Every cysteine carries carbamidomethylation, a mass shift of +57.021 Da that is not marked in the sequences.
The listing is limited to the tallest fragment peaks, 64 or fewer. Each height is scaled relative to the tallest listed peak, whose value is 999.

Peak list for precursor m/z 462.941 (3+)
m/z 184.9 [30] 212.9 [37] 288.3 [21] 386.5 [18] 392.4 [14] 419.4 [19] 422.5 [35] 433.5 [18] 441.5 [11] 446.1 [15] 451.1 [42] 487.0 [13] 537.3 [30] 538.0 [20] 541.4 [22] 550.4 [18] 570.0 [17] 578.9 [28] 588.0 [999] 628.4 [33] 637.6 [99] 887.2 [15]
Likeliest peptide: IVTTEARAKEIR (0.99)
Modified residues: none; Protein match: Large ribosomal subunit protein bL17 (rplQ, A0A2T5IP66); Neutral mass: 1385.801 Da
Fragment ions: b2 = 212.9 | y2 = 288.3 | y7++ = 422.5 | y9++ = 537.3 | b10-H2O++ = 541.4 | y10-H2O++ = 578.9 | y10++ = 588.0 | y11-H2O++ = 628.4 | y11++ = 637.6

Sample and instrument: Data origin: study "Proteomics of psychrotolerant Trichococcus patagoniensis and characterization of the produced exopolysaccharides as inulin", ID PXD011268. The sample originates from Trichococcus patagoniensis. The sample: strain: DSM 18806T; material: cells; treatment: growth at 0 °C; extract: French press lysate, in-gel tryptic digest; fraction: gel slice d. Enzyme used for proteolysis: trypsin. Instrument and fragmentation method: LTQ Orbitrap, CID. Low-resolution MS/MS; allow 0.5 m/z on fragment masses.